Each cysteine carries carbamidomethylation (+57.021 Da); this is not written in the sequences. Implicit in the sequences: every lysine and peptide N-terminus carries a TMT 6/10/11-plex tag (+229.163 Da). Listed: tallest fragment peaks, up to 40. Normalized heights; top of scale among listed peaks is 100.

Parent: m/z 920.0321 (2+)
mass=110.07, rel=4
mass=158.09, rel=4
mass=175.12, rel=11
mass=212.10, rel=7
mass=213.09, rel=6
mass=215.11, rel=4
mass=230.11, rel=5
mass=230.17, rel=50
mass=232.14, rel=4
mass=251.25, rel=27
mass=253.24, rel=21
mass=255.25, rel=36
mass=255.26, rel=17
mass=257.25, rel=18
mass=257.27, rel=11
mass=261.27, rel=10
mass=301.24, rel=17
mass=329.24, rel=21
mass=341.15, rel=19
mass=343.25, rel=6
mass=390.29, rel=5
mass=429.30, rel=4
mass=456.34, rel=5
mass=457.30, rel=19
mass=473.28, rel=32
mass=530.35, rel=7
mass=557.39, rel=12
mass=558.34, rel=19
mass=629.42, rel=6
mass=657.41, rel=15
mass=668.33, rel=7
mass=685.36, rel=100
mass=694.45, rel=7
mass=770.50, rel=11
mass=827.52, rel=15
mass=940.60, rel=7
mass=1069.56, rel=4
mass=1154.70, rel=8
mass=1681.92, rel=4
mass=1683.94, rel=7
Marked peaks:
y(1): 175.12
y(2): 232.14
y(4): 473.28
y(6): 685.36
y(10): 1069.56
b(1): 329.24
b(2): 457.30
b(3): 558.34
b(4): 657.41
b(5): 770.50
b(6): 827.52
b(7): 940.60
b(9): 1154.70
y(1)-NH3: 158.09
y(2)-NH3: 215.11
y(6)-NH3: 668.33
a(1): 301.24
a(2): 429.30
a(3): 530.35
a(4): 629.42
int QT-H2O: 212.10
int DP: 213.09
int QT: 230.11
int PDQ: 341.15
whole tag: 230.17
Suggested sequence: VQTVLGLVDPDQLGR [secure]
Modified residues: only the fixed ones
Formula: C78[13C]4H140N21[15N]O25
Monoisotopic mass: 1838.0465 Da
Precursor error: +1.7 ppm
Share of listed intensity explained: 68%
Bonds covered: 11 of 14
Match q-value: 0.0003
Precursor neutral mass: 1838.050 Da
Residues whose order the peaks leave open: V8-D9, P10-D11, Q12-L13

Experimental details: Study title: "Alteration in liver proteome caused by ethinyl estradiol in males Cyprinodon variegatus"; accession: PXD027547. Sample from Cyprinodon variegatus. Sample details: run type: fraction series; material: liver; sex: male; TMT mix: 5 ethinyl estradiol 100 ng/L pools and 5 solvent control (DMSO) pools; time: 7 days exposure. The peptides result from digestion with trypsin. Spectra were acquired on LTQ Orbitrap Elite.